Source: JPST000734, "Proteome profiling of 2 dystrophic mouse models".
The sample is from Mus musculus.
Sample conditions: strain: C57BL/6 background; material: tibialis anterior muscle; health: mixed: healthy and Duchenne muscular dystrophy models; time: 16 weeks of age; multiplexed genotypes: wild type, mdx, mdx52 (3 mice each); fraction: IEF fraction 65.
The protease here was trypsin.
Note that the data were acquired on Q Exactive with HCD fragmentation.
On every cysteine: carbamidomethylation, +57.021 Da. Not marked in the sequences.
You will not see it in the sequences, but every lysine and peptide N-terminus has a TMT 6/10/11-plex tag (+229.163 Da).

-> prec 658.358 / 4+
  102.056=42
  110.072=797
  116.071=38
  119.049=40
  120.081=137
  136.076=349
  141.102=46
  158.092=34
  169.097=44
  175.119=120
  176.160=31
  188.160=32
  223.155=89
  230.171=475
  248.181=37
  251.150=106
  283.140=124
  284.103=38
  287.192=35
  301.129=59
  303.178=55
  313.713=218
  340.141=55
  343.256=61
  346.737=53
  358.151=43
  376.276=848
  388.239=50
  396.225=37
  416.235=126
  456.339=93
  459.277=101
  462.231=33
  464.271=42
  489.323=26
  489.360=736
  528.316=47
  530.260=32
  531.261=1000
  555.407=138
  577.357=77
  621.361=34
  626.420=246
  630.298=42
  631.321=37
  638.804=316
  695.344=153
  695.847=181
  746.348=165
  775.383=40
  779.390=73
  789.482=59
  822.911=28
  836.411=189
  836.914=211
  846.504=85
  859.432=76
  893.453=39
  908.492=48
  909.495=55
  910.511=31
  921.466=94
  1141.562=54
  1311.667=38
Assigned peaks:
376.276,y(1) +K
489.360,y(2) +L
626.420,y(3) +H
313.713,y(3)^2
789.482,y(4) +Y
846.504,y(5) +G
621.361,y(9)^2
287.192,b(1) +G
416.235,b(2) +E
531.261,b(3) +D
775.383,b(5) +PF
638.804,b(9)^2
695.344,b(10)^2 +L
779.390,b(12)^2 +PA
836.411,b(13)^2 +N
921.466,b(15)^2 +LG
388.239,a(2)
141.102,int PA-CO
169.097,int PA
223.155,int HL-CO
251.150,int HL
283.140,int PAN
301.129,int YH
358.151,int GYH
396.225,int LPAN
631.321,int PFRTE
746.348,int PFRTED
102.056,immonium E
110.072,immonium H
120.081,immonium F
136.076,immonium Y
230.171,intact tag
695.847,b(10)^2 13C
836.914,b(13)^2 13C
Interpretation: GEDPFRTEDLPANLGYHLK (near certain)
Modifications: only the fixed ones
Elemental formula: C113[13C]8H186N28[15N]2O35
Calculated monoisotopic mass: 2629.3906 Da
Backbone bonds with an ion: 13 of 18
Protein match: AMP deaminase 1 (Ampd1, Q3V1D3)
Position in protein: 189-207
Species: Mus musculus